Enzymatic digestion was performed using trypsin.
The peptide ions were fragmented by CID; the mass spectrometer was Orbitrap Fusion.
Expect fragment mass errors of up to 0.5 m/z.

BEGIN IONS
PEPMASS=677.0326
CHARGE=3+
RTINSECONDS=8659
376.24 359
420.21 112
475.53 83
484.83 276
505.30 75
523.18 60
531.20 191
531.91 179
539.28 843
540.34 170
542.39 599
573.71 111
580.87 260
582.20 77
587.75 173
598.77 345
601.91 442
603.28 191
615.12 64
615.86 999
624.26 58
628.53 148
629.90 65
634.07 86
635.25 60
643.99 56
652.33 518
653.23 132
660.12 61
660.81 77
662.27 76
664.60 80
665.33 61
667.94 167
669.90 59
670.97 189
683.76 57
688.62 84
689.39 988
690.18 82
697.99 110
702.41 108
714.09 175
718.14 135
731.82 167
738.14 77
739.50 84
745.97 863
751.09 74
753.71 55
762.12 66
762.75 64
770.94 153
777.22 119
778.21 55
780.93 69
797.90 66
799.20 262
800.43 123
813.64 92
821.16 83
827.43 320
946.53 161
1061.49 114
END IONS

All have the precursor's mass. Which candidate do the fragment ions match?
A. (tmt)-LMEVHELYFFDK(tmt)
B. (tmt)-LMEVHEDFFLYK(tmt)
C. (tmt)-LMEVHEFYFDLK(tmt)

Choose B, (tmt)-LMEVHEDFFLYK(tmt). The b and y ions that match come to 11 for A, 19 for B and 13 for C.

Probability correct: 99%
Peak assignments:
y1: 376.24
y2: 539.28
y3: 652.33
y5: 946.53
y6: 1061.49
y6 2+: 531.20
y9 2+: 714.09
b3: 603.28
b4: 702.41
b5 2+: 420.21
b6 2+: 484.83
b7 2+: 542.39
b8 2+: 615.86
b9 2+: 689.39
b10 2+: 745.97
b11 2+: 827.43
precursor-H2O 3+: 670.97
y2 M+1: 540.34
y3 M+1: 653.23